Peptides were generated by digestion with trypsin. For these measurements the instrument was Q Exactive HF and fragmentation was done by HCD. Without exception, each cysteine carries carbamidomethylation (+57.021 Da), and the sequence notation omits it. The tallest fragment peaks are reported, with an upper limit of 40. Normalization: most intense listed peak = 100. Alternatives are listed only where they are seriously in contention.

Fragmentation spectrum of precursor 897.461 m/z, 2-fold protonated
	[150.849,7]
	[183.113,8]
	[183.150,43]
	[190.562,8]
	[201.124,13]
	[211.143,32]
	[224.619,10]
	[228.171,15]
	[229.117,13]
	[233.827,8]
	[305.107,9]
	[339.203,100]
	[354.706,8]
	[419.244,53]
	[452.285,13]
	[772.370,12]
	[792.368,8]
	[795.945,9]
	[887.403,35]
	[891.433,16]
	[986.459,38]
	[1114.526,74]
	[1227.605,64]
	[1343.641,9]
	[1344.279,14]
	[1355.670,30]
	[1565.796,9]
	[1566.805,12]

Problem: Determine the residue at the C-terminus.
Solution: Residue: arginine (R).

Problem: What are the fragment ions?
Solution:
y3: 419.24
y6: 772.37
y7: 887.40
y8: 986.46
y9: 1114.53
y10: 1227.61
y11: 1355.67
y13: 1565.80
b2: 229.12
a2: 201.12
internal PL-CO: 183.15
internal PL: 211.14
internal PLQ: 339.20
internal PLQI: 452.29
y13 iso1: 1566.81

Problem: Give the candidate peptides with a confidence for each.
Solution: {"EVPLQIQVDESHPFR": "99%"}